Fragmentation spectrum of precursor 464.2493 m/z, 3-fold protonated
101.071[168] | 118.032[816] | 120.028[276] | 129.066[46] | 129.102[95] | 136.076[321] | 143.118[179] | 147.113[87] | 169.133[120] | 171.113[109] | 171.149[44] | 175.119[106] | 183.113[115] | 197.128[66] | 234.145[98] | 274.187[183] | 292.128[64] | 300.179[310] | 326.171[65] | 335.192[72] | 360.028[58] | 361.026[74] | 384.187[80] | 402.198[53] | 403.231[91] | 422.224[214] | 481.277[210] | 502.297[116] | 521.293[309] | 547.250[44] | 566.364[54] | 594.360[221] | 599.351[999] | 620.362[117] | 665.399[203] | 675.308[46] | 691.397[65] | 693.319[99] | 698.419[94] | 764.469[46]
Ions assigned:
175.119 y1+
274.187 y2+
403.231 y3+
502.297 y4+
599.351 y5+
300.179 y5++
698.419 y6+
402.198 b5+
693.319 b7+
384.187 b5-H2O+
547.250 b6-H2O+
675.308 b7-H2O+
129.102 a2+
169.133 int VP-CO
197.128 int VP
292.128 int YQ
326.171 int PVE
101.071 immonium Q
136.076 immonium Y
Candidates:
#1 VGGSTYQVPVEVR (confident)
Theoretical neutral mass: 1389.7252 Da
Precursor mass error: +0.6 ppm
Backbone bonds with an ion: 7 of 12
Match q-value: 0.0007

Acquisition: Recorded for this sample: method: data-dependent acquisition. Digestion enzyme: trypsin. For these spectra the fragmentation method was HCD.